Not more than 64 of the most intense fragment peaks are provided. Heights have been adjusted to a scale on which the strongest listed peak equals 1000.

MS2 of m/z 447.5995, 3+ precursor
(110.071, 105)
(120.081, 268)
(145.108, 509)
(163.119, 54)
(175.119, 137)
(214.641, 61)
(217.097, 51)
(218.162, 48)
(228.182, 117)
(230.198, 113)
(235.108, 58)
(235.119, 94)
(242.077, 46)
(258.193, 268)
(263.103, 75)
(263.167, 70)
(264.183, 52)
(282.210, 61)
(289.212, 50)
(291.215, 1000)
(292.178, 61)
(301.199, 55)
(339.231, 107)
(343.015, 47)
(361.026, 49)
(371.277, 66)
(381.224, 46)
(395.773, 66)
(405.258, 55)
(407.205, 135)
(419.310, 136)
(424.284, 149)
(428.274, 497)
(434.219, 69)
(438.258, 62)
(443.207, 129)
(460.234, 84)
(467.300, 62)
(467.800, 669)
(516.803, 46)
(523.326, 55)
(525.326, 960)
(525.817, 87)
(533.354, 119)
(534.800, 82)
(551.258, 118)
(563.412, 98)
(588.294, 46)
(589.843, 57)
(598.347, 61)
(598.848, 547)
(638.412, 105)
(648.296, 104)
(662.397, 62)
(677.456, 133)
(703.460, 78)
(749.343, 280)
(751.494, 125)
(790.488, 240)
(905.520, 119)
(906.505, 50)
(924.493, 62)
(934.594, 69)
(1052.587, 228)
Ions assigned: 291.215 is y1, 563.412 is y2, 282.210 is y2^2, 677.456 is y3, 339.231 is y3^2, 395.773 is y4^2, 424.284 is y5^2, 934.594 is y6, 467.800 is y6^2, 292.178 is b1, 407.205 is b2, 551.258 is b4, 516.803 is y7-17^2, 264.183 is a1, 120.081 is F immonium, 145.108 is tag ion
Candidate peptides:
1. (itraq4)-FDSGLNK(itraq4)K(itraq4): confident
PTMs: an iTRAQ 4-plex tag on the N-terminus, an iTRAQ 4-plex tag on K7 and an iTRAQ 4-plex tag on K8
Chemical formula: C52[13C]9H101N14[15N]3O16
Calculated mass: 1339.7825 Da
Precursor error: -4.4 ppm
Organism: Mus musculus

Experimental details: The sample was prepared from Mus musculus. The sample: material: sperm; itraq mix: Cmtm4 knockout and wild type. The digesting enzyme was trypsin. MS instrument: Q Exactive.